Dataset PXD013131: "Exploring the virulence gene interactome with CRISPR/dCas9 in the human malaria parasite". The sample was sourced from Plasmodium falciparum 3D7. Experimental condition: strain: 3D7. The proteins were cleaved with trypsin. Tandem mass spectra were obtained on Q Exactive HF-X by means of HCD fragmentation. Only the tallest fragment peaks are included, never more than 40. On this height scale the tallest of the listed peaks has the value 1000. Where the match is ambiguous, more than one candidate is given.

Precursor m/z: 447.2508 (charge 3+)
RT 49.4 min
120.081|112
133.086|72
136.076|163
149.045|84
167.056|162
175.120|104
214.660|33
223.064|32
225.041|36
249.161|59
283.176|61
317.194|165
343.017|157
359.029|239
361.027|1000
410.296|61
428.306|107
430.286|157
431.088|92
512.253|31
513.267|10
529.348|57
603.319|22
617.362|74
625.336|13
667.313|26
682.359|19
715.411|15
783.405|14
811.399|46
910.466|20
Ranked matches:
  KYGYLGEVIAAR, 0.99
Modifications: none; Elemental formula: C62H98N16O17; Monoisotopic mass: 1338.7296 Da; Bond coverage: 7 of 11
Identified fragments:
317.194 → y3+
136.076 → imm(Y)
175.120 → y1+
529.348 → y5+
811.399 → b7+
512.253 → b4+
910.466 → b8+
682.359 → b6+
715.411 → y7+
783.405 → a7+
625.336 → b5+